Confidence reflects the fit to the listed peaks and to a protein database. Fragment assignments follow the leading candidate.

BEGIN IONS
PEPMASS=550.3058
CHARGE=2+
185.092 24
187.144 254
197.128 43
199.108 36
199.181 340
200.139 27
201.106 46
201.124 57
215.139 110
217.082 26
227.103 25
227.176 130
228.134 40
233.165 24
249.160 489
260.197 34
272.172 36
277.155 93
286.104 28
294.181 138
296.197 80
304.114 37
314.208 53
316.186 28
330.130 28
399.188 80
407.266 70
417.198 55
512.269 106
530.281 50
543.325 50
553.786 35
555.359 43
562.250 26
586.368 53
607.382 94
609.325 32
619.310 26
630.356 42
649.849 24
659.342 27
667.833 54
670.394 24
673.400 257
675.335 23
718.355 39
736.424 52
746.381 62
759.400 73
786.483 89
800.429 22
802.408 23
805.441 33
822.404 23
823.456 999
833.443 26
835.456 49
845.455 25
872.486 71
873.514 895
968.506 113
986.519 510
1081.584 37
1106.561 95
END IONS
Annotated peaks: 294.181: y2, 407.266: y3, 607.382: y5, 736.424: y6, 823.456: y7, 986.519: y8, 277.155: b2, 805.441: y7-H2O, 968.506: y8-H2O, 562.250: b5-H2O, 675.335: b6-H2O, 249.160: a2, 286.104: internal SES-H2O, 296.197: internal SLL-H2O, 304.114: internal SES, 314.208: internal SLL, 417.198: internal SESL
Matches:
1. IYSESLLFK - 99%
Modified residues: none
Calculated mass: 1098.5961 Da

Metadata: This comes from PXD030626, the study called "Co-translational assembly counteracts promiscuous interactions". The sample was prepared from Saccharomyces cerevisiae. The sample: material: affinity pull-down eluate. The digest was prepared with trypsin. Instrument used: Orbitrap Fusion Lumos. Processing: isotope clusters collapsed and converted to charge 1; other peaks left as measured.